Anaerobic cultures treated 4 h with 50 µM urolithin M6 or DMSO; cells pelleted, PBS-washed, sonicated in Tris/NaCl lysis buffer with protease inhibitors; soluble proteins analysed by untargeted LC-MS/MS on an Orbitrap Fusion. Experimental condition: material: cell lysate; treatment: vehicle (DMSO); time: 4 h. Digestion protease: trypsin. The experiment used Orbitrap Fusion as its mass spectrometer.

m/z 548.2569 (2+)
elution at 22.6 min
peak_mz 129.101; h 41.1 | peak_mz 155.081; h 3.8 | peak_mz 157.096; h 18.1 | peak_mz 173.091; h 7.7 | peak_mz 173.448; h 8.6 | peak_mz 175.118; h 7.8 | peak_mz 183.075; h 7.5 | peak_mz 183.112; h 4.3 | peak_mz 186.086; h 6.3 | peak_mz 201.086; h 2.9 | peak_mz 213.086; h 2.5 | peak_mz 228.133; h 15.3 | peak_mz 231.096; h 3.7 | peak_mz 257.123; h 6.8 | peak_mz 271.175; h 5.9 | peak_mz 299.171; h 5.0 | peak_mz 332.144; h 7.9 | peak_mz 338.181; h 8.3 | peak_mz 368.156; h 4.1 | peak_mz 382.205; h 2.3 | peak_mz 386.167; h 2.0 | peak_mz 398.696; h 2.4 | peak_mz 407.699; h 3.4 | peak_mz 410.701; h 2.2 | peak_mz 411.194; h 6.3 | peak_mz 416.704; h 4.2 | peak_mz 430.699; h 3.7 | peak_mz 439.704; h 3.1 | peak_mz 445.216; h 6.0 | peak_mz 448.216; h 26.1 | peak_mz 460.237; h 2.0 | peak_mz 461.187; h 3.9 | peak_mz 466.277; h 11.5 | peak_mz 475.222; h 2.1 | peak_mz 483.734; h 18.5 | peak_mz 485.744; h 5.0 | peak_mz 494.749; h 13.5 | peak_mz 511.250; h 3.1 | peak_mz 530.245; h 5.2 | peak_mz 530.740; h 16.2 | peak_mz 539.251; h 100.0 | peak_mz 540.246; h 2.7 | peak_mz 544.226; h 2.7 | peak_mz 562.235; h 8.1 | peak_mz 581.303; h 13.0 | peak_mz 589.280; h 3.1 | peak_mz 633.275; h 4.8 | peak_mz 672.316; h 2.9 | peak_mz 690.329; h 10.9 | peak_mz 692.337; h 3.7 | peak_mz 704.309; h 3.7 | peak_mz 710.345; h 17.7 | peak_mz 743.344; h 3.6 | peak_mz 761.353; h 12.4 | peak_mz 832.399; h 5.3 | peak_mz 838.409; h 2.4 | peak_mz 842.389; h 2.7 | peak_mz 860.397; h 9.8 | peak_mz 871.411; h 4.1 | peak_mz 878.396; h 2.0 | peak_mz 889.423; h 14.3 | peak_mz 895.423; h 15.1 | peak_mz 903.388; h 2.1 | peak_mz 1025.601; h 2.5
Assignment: EAGQEDKYR - secure, 99%
Modifications: none
Molecular formula: C45H70N14O18
Calculated mass: 1094.4993 Da
Backbone bonds with an ion: 8 of 8
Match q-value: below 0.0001
Protein: Conserved carboxylase domain protein (CLOSTASPAR_05435, C0D837)
Position in protein: 318-326
Measured neutral mass: 1094.499 Da
What each peak is: 173.09 = a_2, 175.12 = y_1, 183.08 = b_2-H2O, 186.09 = int. GQ, 201.09 = b_2, 257.12 = int. AGQ, 338.18 = y_2, 368.16 = b_4-H2O, 386.17 = b_4, 410.70 = y_6-H2O²⁺, 411.19 = y_6-NH3²⁺, 439.70 = y_7-NH3²⁺, 448.22 = y_7²⁺, 466.28 = y_3, 475.22 = y_8-NH3²⁺, 483.73 = y_8²⁺, 539.25 = prec-H2O²⁺, 581.30 = y_4, 692.34 = y_5-H2O, 710.35 = y_5, 838.41 = y_6, 878.40 = y_7-NH3, 895.42 = y_7, 903.39 = b_8-H2O